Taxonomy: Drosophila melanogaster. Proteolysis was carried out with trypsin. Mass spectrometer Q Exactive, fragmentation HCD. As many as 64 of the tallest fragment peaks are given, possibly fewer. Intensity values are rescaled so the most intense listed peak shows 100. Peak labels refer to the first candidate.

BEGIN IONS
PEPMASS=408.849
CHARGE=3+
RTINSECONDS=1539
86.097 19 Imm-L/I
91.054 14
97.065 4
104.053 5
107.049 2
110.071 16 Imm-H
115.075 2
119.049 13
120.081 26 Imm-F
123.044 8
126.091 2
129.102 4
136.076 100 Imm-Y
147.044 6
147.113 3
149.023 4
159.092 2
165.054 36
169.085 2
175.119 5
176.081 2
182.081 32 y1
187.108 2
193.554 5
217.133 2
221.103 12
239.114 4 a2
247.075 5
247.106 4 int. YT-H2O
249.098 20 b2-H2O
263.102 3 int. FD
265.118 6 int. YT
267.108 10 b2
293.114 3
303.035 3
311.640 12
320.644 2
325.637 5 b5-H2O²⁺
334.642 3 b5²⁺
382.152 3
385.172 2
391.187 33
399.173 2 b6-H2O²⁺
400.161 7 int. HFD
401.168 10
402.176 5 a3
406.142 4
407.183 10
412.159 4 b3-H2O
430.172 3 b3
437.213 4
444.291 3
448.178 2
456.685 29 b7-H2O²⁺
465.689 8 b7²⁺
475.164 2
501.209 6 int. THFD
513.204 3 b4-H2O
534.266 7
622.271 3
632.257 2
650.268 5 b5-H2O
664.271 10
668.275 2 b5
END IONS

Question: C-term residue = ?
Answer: That is tyrosine (Y).

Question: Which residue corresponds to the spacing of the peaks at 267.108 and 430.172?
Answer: Gap: 163.064 | Match: tyrosine (Y) | Residue mass: 163.063

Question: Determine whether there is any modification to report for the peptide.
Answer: Nope.

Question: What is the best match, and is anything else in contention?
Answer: EHYTHFDLY 98%

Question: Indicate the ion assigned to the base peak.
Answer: That peak, m/z 136.076, is Imm-Y: the immonium ion of tyrosine.

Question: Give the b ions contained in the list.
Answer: b2, b3, b5 and b7.